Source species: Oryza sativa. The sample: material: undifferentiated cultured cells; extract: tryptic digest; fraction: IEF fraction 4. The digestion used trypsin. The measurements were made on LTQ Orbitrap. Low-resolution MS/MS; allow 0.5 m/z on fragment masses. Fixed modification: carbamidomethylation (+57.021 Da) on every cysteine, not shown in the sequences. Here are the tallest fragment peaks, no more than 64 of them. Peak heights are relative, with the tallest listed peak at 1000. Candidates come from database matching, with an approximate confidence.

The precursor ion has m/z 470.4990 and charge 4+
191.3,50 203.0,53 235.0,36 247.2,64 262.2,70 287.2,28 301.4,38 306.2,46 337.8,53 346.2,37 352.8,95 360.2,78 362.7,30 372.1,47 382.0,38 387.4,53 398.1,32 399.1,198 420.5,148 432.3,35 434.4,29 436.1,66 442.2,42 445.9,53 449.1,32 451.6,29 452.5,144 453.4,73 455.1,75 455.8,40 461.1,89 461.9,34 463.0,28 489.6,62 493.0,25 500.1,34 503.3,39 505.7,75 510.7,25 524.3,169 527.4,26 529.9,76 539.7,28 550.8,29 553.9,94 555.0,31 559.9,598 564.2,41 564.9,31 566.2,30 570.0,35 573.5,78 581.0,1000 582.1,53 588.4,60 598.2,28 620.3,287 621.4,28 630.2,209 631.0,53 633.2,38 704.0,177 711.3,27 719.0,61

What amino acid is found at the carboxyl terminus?
Lysine, written K.

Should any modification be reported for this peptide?
Negative.

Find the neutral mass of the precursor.
It comes to 1877.967 Da, via (m/z − 1.00728) × 4.

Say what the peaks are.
{"262.2": "y2", "524.3": "y9++", "581.0": "y10++", "630.2": "y11++", "704.0": "y12++", "372.1": "b4", "620.3": "b6", "621.4": "b6 isotope"}

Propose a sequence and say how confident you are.
* KGSVTFVIDCAKPVDDK (very strong, 98%)

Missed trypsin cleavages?
1, after K1.

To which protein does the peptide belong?
60S ribosomal protein L22-2, putative, expressed (bip108, Q762A6), residues 19 to 35 (shared; other genes: 1).